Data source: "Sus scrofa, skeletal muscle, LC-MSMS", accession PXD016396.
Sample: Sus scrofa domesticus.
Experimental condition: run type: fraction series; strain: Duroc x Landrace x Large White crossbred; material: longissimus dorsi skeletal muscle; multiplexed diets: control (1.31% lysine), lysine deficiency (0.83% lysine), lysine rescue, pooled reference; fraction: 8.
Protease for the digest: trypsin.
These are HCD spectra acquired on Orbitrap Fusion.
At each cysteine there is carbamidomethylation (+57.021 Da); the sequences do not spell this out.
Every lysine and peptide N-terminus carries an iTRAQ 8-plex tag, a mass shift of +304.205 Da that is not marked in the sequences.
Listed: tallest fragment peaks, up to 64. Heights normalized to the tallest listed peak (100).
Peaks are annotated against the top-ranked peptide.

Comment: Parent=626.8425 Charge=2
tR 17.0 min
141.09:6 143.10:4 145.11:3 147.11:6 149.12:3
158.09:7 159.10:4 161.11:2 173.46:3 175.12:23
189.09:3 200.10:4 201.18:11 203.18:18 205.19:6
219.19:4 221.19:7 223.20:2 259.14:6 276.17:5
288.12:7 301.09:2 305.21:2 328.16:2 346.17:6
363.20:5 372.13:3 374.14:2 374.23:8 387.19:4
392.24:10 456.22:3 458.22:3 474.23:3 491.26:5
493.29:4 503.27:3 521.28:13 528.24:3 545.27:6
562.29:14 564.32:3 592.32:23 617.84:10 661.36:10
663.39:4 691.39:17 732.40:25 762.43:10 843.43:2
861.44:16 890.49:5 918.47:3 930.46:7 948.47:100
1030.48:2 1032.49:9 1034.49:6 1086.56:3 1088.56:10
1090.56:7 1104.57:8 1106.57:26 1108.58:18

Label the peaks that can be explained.
175.12 [y1]; 276.17 [y2]; 363.20 [y3]; 491.26 [y4]; 562.29 [y5]; 661.36 [y6]; 732.40 [y7]; 861.44 [y8]; 521.28 [b2]; 592.32 [b3]; 691.39 [b4]; 762.43 [b5]; 890.49 [b6]; 158.09 [y1-NH3]; 259.14 [y2-NH3]; 346.17 [y3-NH3]; 474.23 [y4-NH3]; 545.27 [y5-NH3]; 843.43 [y8-H2O]; 503.27 [b2-H2O]; 493.29 [a2]; 617.84 [precursor-H2O²⁺]; 189.09 [int. ST]; 200.10 [int. AQ]

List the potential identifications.
SEAVAQSTR (confidence 0.99)

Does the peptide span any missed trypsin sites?
Missed sites: 0.

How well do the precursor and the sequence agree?
Taking 626.8436 as the calculated m/z, the error equals -1.7 ppm.

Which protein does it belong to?
Triosephosphate isomerase (A0A8D1F0W1), residues 235 to 243; it is shared, with other genes numbering 8.